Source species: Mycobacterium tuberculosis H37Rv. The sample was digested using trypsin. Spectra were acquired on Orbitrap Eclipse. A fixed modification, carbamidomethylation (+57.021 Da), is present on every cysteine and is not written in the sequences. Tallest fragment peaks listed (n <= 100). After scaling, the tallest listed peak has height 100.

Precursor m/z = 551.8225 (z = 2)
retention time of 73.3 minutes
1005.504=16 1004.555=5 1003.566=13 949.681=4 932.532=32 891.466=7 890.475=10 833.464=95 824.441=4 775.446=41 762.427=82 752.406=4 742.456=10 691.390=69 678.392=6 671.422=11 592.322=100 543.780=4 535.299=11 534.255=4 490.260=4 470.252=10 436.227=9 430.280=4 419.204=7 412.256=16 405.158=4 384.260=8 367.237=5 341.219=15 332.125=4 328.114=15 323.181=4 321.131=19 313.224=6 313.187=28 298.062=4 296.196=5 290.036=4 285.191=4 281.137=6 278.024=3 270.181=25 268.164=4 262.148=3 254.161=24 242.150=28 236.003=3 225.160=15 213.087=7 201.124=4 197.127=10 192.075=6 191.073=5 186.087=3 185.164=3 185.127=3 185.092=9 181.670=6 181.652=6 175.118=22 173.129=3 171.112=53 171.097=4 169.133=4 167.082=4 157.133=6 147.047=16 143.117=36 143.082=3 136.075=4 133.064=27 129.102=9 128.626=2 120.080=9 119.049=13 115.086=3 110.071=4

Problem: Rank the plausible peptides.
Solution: VAVAAVGVNFR
P(correct): 0.99

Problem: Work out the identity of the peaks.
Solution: 175.118 (y1) | 436.227 (y3) | 535.299 (y4) | 592.322 (y5) | 691.390 (y6) | 762.427 (y7) | 833.464 (y8) | 932.532 (y9) | 1003.566 (y10) | 171.112 (b2) | 270.181 (b3) | 341.219 (b4) | 412.256 (b5) | 419.204 (y3-NH3) | 143.117 (a2) | 313.224 (a4) | 384.260 (a5) | 115.086 (internal AA-CO) | 143.082 (internal AA) | 242.150 (internal AVA) | 313.187 (internal AVAA) | 120.080 (F immonium)